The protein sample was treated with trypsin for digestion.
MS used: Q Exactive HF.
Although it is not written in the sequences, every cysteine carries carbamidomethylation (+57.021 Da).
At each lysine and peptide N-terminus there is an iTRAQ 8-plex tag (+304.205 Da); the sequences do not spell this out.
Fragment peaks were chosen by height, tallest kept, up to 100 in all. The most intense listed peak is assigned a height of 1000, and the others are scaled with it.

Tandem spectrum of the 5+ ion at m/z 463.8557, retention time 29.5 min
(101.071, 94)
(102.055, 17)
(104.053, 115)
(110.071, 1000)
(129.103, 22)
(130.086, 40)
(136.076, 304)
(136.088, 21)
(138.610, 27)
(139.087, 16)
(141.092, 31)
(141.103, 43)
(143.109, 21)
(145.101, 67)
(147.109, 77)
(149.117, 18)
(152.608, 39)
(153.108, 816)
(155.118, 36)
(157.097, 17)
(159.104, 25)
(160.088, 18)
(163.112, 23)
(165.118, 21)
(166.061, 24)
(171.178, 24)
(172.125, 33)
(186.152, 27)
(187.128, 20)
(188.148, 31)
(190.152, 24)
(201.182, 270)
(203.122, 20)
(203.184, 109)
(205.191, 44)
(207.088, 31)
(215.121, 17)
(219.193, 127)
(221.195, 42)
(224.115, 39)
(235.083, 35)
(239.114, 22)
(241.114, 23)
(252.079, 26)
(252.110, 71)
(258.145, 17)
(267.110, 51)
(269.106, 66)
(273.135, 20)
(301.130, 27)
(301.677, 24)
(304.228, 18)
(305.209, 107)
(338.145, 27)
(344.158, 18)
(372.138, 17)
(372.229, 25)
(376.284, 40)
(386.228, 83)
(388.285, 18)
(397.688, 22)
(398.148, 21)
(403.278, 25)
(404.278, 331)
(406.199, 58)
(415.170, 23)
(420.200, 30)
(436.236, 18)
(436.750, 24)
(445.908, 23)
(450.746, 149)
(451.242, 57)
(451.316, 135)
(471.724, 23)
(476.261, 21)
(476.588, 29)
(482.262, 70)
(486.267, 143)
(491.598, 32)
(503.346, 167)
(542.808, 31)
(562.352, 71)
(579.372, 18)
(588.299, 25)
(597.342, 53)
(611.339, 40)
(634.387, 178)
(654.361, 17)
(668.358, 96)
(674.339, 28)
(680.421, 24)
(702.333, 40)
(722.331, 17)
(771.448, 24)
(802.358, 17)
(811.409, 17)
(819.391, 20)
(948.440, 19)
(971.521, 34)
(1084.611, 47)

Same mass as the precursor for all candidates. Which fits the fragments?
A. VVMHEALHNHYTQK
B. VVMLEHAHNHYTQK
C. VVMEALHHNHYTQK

A

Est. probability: 0.99
Peak assignments:
mz,ion
451.316,y1
579.372,y2
680.421,y3
404.278,b1
503.346,b2
634.387,b3
771.448,b4
386.228,b4 2+
450.746,b5 2+
971.521,b6
486.267,b6 2+
1084.611,b7
542.808,b7 2+
611.339,b8 2+
668.358,b9 2+
445.908,b9 3+
491.598,b10 3+
562.352,y2-NH3
482.262,y5-NH3 2+
376.284,a1
224.115,internal HN-CO
239.114,internal HE-CO
252.110,internal HN
267.110,internal HE
269.106,internal MH
273.135,internal HY-CO
301.130,internal HY
338.145,internal HEA
398.148,internal MHE
415.170,internal NHY
101.071,imm Q
102.055,imm E
104.053,imm M
110.071,imm H
136.076,imm Y
305.209,tag ion